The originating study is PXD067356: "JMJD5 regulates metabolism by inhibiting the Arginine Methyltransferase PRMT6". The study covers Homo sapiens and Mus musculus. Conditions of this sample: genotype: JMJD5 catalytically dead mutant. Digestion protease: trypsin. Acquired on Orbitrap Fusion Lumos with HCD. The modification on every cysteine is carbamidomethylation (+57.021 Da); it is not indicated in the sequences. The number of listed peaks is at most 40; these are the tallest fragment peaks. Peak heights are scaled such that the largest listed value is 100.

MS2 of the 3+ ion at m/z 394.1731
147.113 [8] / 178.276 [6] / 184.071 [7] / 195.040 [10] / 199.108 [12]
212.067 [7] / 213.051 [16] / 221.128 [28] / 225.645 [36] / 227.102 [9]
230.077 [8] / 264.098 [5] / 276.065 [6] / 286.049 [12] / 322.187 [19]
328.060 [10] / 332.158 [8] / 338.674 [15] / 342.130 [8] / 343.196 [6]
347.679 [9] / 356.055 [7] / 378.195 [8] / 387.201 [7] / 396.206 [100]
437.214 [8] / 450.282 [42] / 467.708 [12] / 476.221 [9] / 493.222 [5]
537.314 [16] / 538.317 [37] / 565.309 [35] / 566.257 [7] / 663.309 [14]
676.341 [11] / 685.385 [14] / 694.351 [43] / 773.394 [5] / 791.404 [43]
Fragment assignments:
147.113  y1 +K
450.282  y3 +FR
225.645  y3²⁺
565.309  y4 +D
694.351  y5 +E
347.679  y5²⁺
791.404  y6 +P
396.206  y6²⁺
476.221  y7²⁺ +C
230.077  b2 +ND
676.341  y5-H2O
338.674  y5-H2O²⁺
773.394  y6-H2O
387.201  y6-H2O²⁺
467.708  y7-NH3²⁺
212.067  b2-H2O
213.051  b2-NH3
199.108  internal PE-CO
227.102  internal PE
276.065  internal DC
342.130  internal PED
ID: NDCPEDFRK
Match probability: 0.99
Formula: C48H73N15O18S
Share of listed intensity explained: 66%
Backbone bonds with an ion: 6 of 8
Neutral mass: 1179.497 Da
Residues the ladder does not order: N1-D2, F7-R8